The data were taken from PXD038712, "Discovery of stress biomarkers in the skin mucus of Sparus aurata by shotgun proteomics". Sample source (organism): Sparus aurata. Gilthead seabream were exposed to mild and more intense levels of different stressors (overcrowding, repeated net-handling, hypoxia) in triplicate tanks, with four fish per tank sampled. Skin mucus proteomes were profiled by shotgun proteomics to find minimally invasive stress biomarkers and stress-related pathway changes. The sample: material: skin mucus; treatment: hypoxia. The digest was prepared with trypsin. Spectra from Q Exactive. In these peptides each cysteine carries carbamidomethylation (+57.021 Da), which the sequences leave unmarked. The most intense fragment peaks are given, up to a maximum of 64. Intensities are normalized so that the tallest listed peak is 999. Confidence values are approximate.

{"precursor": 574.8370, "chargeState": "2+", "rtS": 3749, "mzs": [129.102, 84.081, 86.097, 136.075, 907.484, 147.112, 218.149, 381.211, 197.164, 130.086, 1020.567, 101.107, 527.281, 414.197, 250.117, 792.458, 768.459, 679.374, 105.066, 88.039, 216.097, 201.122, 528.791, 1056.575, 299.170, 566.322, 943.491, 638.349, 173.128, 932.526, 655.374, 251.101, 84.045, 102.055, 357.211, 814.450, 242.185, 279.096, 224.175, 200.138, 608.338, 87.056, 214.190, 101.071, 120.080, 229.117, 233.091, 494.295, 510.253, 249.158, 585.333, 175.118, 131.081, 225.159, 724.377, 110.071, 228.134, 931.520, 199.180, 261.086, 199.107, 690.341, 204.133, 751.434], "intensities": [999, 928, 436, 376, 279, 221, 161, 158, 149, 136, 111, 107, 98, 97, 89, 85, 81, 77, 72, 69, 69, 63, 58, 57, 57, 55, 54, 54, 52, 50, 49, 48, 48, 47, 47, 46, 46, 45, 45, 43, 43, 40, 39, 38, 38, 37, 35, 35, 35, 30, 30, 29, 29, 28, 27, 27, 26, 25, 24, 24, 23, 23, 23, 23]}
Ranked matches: {"KIDLANIYAK": 0.65, "KIDLANLYAK": 0.30}
Mass alone cannot separate the I and L versions.
Fragment assignments, assuming the first: {"147.112": "y1", "218.149": "y2", "381.211": "y3", "494.295": "y4", "608.338": "y5", "679.374": "y6", "792.458": "y7", "907.484": "y8", "1020.567": "y9", "242.185": "b2", "357.211": "b3", "655.374": "b6", "768.459": "b7", "931.520": "b8", "129.102": "y1-H2O", "130.086": "y1-NH3", "200.138": "y2-H2O", "201.122": "y2-NH3", "224.175": "b2-H2O", "225.159": "b2-NH3", "638.349": "b6-NH3", "751.434": "b7-NH3", "101.107": "a1", "214.190": "a2", "566.322": "prec-NH3²⁺", "228.134": "internal NI", "229.117": "internal ID", "299.170": "internal LAN", "414.197": "internal DLAN", "84.081": "imm K-NH3", "86.097": "imm L/I", "87.056": "imm N", "88.039": "imm D", "136.075": "imm Y"}